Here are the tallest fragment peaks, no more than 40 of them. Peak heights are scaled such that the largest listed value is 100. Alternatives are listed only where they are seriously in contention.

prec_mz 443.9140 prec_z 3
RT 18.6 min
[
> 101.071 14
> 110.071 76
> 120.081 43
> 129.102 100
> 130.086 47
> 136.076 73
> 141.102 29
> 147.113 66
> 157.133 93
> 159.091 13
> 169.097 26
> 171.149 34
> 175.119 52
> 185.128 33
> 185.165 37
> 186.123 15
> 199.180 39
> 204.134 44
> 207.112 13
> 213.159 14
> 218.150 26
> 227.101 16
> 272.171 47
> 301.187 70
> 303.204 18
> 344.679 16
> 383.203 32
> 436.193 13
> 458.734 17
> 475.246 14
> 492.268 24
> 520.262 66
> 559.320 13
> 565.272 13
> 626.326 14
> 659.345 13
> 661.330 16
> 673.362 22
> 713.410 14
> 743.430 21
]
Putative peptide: RPEHPAVELPGK [0.99]
PTMs: none | Monoisotopic mass: 1328.7201 Da | Explained intensity: 43% | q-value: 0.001 | Precursor neutral mass: 1328.720 Da | Order not fixed by the main ion series: R1-E3, P5-A6, V7-E8
Fragment assignments: 147.113 (y1), 204.134 (y2), 301.187 (y3), 383.203 (b3), 520.262 (b4), 344.679 (b6²⁺), 458.734 (b8²⁺), 129.102 (y1-H2O), 130.086 (y1-NH3), 186.123 (y2-H2O), 492.268 (a4), 110.071 (immonium H)

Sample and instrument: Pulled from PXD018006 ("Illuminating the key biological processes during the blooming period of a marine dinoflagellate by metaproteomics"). Biological source: Prorocentrum donghaiense. The sample: material: cells (field phytoplankton); setting: coastal sea, dinoflagellate bloom area; extract: tryptic peptides, high-pH reversed-phase fraction. Enzyme: trypsin. Acquired on Q Exactive HF with HCD.